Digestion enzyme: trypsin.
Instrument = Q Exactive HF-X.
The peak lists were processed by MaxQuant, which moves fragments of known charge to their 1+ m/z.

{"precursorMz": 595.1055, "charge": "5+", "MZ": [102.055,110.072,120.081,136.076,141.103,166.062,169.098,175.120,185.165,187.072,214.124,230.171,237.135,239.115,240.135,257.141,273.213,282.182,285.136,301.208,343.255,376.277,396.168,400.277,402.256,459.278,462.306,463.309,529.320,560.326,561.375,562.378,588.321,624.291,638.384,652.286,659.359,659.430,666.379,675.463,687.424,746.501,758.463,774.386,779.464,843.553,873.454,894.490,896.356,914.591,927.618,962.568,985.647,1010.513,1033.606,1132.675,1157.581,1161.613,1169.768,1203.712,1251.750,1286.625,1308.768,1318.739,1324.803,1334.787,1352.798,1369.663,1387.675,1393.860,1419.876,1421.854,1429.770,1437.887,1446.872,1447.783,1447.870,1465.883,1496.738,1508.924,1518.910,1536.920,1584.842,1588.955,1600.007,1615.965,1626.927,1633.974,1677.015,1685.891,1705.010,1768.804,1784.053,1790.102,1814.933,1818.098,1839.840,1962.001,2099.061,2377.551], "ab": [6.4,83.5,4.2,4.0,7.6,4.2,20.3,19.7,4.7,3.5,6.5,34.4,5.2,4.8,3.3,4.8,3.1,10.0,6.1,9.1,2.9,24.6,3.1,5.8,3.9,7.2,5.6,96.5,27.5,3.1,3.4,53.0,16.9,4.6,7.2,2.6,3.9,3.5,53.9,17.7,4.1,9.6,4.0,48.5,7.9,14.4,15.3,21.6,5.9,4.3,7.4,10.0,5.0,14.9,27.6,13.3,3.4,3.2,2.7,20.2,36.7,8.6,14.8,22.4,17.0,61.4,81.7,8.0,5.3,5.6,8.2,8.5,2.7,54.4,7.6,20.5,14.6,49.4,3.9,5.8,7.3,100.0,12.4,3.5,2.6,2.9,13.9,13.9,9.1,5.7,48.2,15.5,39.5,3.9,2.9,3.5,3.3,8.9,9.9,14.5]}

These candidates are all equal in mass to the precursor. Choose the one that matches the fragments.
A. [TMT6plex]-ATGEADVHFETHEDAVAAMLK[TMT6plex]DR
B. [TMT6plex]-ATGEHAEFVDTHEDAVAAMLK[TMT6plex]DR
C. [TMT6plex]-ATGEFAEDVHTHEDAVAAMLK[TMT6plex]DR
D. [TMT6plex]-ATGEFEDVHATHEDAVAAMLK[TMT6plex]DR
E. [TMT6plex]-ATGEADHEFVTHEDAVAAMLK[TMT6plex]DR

Candidate A. Match counts for b and y ions: 25 for A, 17 for B, 17 for C, 17 for D and 19 for E.

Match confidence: very high, 99%
Identified fragments: 102.055 E immonium; 110.072 H immonium; 120.081 F immonium; 175.120 y1; 230.171 tag ion; 273.213 a1; 301.208 b1; 402.256 b2; 459.278 b3; 560.326 a4; 588.321 b4; 659.359 b5; 774.386 b6; 873.454 b7; 962.568 y6; 1010.513 b8; 1033.606 y7; 1132.675 y8; 1157.581 b9; 1203.712 y9; 1286.625 b10; 1318.739 y10; 1369.663 b11-18; 1387.675 b11; 1429.770 y11-18; 1447.783 y11; 1584.842 y12; 1685.891 y13; 1768.804 b14; 1814.933 y14; 1839.840 b15; 1962.001 y15; 2099.061 y16